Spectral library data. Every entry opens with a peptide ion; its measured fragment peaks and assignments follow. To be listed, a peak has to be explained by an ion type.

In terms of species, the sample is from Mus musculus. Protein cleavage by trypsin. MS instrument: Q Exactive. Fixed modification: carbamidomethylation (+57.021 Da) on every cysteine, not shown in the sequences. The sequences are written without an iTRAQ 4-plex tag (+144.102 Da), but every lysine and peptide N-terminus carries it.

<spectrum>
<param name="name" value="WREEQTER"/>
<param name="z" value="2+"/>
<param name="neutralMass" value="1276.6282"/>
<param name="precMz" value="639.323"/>
<peak_mz>102.06 112.09 145.11 157.11 158.09 175.12 231.10 304.16 331.19 373.19 388.18 405.21 437.22 470.26 474.23 478.74 487.29 487.74 516.24 533.27 552.26 588.34 599.30 630.31 630.81 644.30 662.31 717.38 728.34 745.37 773.34 791.35 856.41 873.43 930.43 946.48 956.47 974.47 1075.53 1086.50 1103.53</peak_mz>
<intensity>0.033 0.102 0.200 0.064 0.131 1.000 0.031 0.049 0.061 0.043 0.038 0.051 0.046 0.061 0.036 0.049 0.051 0.030 0.029 0.092 0.047 0.040 0.091 0.050 0.450 0.043 0.101 0.066 0.109 0.132 0.090 0.198 0.057 0.055 0.079 0.068 0.040 0.041 0.149 0.037 0.113</intensity>
<annotation>"Imm-E" "Imm-R-NH3" "intact tag" "y1-H2O+" "y1-NH3+" "y1+" "int(TE)" "y2+" "b1+" "b4++" "y3-NH3+" "y3+" "b5++" "b2-NH3+" "y7++" "b6-H2O++" "b2+" "b6++" "y4-NH3+" "y4+" "b7++" "a3+" "b3-NH3+" "precursor-H2O++" "precursor-NH3++" "y5-H2O+" "y5+" "a4+" "b4-NH3+" "b4+" "y6-H2O+" "y6+" "b5-NH3+" "b5+" "y7-NH3+" "a6+" "b6-H2O+" "b6+" "a7+" "b7-NH3+" "b7+"</annotation>
</spectrum>
Assignment confidence: 0.99

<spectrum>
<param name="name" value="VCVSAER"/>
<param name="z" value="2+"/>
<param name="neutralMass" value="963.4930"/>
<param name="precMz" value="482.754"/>
<peak_mz>102.06 112.09 131.08 133.04 145.11 157.11 158.09 159.08 169.10 173.09 175.12 187.11 201.09 216.18 232.11 244.18 260.11 270.11 287.14 288.12 304.16 329.13 347.14 358.17 375.20 376.21 387.19 404.21 418.18 444.22 445.20 462.23 473.75 475.28 503.28 543.29 544.27 561.30 572.30 590.31 643.34 661.35 703.32 704.31 721.33 790.39</peak_mz>
<intensity>0.044 0.052 0.018 0.040 0.824 0.035 0.195 0.045 0.017 0.020 1.000 0.012 0.049 0.204 0.176 0.204 0.268 0.020 0.136 0.050 0.044 0.058 0.097 0.080 0.067 0.071 0.023 0.304 0.035 0.020 0.124 0.285 0.026 0.067 0.163 0.018 0.036 0.256 0.152 0.138 0.102 0.062 0.051 0.076 0.970 0.047</intensity>
<annotation>"Imm-E" "Imm-R-NH3" "int(SA-CO)" "Imm-C(cam)" "intact tag" "y1-H2O+" "y1-NH3+" "int(SA)" "int(VS-H2O)" "int(AE-CO)" "y1+" "int(VS)" "int(AE)" "a1+" "int(CV-CO)" "b1+" "int(CV)" "int(SAE-H2O)" "y2-NH3+" "int(SAE)" "y2+" "int(CVS-H2O)" "int(CVS)" "y3-NH3+" "y3+" "a2+" "int(VSAE)" "b2+" "int(CVSA)" "y4-H2O+" "y4-NH3+" "y4+" "precursor-H2O++" "a3+" "b3+" "y5-H2O+" "y5-NH3+" "y5+" "b4-H2O+" "b4+" "b5-H2O+" "b5+" "y6-H2O+" "y6-NH3+" "y6+" "b6+"</annotation>
</spectrum>
Assignment confidence: 0.99